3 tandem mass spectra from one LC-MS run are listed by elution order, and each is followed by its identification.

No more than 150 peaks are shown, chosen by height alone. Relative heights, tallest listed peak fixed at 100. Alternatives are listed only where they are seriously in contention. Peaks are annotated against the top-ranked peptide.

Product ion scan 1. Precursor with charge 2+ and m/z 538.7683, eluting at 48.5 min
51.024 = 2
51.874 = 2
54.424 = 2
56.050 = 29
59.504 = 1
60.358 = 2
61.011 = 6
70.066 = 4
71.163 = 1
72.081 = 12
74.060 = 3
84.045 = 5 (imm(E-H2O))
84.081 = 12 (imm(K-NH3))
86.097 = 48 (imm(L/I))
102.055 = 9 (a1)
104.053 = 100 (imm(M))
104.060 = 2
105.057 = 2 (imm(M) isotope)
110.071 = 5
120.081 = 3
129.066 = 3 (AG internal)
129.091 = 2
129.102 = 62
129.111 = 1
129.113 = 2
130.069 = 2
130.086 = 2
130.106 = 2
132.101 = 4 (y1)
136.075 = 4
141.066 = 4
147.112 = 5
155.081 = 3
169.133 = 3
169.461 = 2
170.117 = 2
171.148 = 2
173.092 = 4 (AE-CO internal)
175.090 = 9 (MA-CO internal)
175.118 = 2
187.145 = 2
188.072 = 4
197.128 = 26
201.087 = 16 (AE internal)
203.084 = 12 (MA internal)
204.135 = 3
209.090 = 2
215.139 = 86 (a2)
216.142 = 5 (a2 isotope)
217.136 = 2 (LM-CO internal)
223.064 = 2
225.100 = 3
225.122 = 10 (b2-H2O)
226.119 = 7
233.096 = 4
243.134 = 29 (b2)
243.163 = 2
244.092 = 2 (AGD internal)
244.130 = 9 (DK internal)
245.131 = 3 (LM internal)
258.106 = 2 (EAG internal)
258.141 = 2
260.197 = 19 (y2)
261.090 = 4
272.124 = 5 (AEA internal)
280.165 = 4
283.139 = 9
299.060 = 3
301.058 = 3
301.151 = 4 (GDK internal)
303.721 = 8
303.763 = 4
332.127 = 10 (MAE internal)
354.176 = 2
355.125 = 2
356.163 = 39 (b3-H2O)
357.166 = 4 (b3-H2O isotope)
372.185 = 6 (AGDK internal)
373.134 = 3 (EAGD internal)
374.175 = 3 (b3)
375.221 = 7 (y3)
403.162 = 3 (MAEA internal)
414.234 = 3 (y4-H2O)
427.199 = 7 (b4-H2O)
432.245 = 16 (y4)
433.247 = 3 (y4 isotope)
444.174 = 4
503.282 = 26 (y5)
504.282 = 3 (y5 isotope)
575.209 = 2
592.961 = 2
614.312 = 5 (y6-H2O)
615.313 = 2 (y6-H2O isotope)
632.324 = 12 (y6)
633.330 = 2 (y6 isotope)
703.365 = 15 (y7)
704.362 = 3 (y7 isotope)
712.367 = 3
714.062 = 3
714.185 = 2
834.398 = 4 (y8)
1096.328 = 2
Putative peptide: ELMAEAGDKL [secure, 99%]
Molecular formula: C45H77N11O17S; Matched intensity: 67%; Protein's organism: Fructobacillus tropaeoli

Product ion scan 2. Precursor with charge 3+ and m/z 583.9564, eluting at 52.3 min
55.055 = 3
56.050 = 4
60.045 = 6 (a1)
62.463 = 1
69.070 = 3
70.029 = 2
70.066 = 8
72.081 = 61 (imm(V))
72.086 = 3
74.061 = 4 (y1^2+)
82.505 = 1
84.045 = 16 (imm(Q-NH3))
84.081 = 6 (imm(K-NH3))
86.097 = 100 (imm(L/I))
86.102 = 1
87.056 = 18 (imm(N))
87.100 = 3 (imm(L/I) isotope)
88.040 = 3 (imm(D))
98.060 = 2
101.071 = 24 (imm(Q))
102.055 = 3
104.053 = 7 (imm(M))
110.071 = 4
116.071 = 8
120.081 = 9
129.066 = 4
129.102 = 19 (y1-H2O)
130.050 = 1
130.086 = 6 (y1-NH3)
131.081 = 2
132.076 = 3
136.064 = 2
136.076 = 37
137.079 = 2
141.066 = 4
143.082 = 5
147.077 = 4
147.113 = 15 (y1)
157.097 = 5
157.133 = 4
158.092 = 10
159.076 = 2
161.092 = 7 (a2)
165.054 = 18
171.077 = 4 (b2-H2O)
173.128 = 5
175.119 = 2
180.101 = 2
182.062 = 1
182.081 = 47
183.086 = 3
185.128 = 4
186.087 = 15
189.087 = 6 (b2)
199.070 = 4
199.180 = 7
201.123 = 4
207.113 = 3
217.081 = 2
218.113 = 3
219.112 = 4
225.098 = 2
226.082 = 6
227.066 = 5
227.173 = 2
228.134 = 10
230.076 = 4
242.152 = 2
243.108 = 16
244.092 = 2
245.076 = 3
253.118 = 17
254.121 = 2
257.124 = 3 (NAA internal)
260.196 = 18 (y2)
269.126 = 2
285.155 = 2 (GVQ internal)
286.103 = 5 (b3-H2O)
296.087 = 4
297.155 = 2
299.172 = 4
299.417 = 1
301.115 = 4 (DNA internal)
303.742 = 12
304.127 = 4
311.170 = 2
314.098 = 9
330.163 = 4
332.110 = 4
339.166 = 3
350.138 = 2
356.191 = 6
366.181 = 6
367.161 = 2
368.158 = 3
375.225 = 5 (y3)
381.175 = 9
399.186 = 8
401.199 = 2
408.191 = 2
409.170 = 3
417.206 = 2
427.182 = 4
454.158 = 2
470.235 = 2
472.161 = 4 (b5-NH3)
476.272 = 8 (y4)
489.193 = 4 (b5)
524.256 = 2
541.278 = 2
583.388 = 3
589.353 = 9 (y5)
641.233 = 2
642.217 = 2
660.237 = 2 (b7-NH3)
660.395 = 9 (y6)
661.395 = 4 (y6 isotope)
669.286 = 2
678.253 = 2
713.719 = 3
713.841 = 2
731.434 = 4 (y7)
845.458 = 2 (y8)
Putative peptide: STDNAMGVQNAALTDLK via the M+1 peak [secure, 99%]
Molecular formula: C71H121N21O28S; Matched intensity: 46%; Protein's organism: Fructobacillus tropaeoli

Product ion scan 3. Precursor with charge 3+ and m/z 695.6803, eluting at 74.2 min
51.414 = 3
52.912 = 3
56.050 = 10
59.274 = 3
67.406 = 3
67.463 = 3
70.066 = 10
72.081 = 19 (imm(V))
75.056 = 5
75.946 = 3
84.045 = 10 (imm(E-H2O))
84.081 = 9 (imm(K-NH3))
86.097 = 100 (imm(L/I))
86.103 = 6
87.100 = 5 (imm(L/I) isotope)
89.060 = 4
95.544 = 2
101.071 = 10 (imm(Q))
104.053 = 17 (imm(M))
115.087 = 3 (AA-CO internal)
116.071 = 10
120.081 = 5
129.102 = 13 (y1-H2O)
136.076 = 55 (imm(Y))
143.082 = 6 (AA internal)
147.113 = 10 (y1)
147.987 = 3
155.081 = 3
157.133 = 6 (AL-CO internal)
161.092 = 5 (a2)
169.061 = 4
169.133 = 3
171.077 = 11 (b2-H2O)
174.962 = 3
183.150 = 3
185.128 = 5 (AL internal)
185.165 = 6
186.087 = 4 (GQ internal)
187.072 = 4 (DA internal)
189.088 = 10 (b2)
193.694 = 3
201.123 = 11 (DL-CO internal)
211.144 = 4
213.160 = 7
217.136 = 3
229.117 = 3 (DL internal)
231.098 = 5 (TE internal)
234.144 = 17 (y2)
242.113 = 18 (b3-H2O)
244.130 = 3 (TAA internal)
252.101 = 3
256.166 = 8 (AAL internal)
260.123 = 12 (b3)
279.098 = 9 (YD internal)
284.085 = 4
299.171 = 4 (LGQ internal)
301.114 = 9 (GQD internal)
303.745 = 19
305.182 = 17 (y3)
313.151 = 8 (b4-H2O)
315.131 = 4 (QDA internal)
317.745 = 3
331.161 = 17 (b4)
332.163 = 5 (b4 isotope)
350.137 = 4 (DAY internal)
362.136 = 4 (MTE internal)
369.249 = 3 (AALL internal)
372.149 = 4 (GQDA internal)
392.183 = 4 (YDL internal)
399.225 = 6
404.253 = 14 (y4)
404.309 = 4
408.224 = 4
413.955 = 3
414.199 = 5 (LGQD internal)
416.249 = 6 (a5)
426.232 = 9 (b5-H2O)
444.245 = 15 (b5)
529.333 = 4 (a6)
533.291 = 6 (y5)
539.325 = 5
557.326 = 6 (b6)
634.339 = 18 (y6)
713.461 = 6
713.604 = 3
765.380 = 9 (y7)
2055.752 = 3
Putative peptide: STAALLGQDAYDLMTEVASK via the M+1 peak [secure, 99%]
Molecular formula: C89H146N22O33S; Matched intensity: 76%

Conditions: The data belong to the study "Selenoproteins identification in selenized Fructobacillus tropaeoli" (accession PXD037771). This one is from Fructobacillus tropaeoli. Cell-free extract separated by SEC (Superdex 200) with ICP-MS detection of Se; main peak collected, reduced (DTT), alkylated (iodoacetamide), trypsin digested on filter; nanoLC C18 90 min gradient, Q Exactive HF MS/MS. Recorded for this sample: strain: CRL 2034; material: cell-free extract; medium: MRSf; time: 24 h growth; extract: size-exclusion chromatography selenium peak fraction, trypsin digest. The protease here was trypsin. MS2 spectra: HCD, acquired on Q Exactive HF.